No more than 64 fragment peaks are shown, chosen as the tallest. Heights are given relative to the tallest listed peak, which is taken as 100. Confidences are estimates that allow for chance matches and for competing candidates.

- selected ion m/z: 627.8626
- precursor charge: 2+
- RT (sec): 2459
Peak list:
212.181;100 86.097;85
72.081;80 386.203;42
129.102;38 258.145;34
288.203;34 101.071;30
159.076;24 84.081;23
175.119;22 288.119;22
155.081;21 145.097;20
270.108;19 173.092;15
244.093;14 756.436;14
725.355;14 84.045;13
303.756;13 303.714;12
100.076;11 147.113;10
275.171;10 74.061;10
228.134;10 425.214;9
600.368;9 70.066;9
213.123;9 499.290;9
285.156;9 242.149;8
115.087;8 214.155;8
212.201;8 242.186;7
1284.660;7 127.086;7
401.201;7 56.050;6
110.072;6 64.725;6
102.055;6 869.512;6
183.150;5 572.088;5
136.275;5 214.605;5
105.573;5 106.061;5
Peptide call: TGVQIKPNELR
Probability: 99%
Mods: none
Formula: C54H95N17O17
Precursor mass error: +1.2 ppm
Bond coverage: 6 of 10
Stretches of unproven order: T1-G2, K6-E9
Labelled peaks:
70.066	immonium P
72.081	immonium V
74.061	a1
84.045	immonium E-H2O
84.081	immonium K-NH3
86.097	immonium L/I
101.071	immonium Q
102.055	immonium E
159.076	b2
175.119	y1
214.155	QI-CO internal
228.134	VQ internal
242.149	QI internal
242.186	IK internal
244.093	NE internal
258.145	b3
285.156	GVQ internal
288.203	y2
386.203	b4
499.290	b5
756.436	y6
869.512	y7

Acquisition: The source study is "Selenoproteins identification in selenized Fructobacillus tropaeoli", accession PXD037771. Sample species: Fructobacillus tropaeoli. Digestion: trypsin. Run on Q Exactive HF, fragmented with HCD.